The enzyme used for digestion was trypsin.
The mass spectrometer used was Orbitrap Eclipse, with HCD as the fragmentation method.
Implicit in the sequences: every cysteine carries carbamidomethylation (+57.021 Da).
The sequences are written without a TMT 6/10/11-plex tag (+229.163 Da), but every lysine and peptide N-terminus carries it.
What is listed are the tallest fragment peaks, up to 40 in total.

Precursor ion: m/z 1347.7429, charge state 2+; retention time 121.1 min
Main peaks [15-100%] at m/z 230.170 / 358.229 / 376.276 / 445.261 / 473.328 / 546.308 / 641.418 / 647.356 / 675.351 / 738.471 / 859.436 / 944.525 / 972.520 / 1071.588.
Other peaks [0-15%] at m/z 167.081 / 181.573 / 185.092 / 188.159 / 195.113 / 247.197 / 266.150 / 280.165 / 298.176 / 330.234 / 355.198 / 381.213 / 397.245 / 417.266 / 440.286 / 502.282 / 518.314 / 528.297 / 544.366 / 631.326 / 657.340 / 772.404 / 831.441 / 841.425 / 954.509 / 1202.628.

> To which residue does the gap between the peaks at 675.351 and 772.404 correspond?
They sit 97.053 apart, and that matches proline (P) (residue mass 97.053).

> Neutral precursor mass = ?
2693.471 Da. Working: subtract the proton mass 1.00728 from the m/z, then multiply by 2.

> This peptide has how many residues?
Residues: 22.

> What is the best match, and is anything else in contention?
{"QSTEPSIVMPSIGLSAEPPAPK": 0.99}

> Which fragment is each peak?
473.328: y2, 675.351: b4, 230.170: cleaved tag, 738.471: y5, 358.229: b1, 859.436: b6, 641.418: y4, 972.520: b7, 445.261: b2, 647.356: a4, 546.308: b3, 376.276: y1, 1071.588: b8, 944.525: a7, 544.366: y3, 330.234: a1, 841.425: b6-H2O, 298.176: internal PSI, 518.314: a3, 185.092: internal PS, 831.441: a6, 280.165: internal PSI-H2O, 1202.628: b9, 266.150: internal PPA, 954.509: b7-H2O, 528.297: b3-H2O, 657.340: b4-H2O, 195.113: internal PP, 167.081: internal PS-H2O, 355.198: internal PSIG, 397.245: internal PSIV, 417.266: a2, 772.404: b5

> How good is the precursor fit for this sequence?
-0.1 ppm, based on a calculated m/z of 1347.7431.

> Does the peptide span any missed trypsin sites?
No, none.

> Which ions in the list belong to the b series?
b1, b2, b3, b4, b5, b6, b7, b8 and b9.

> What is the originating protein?
Microtubule-associated protein 2 (Map2, P20357), residues 237 to 258.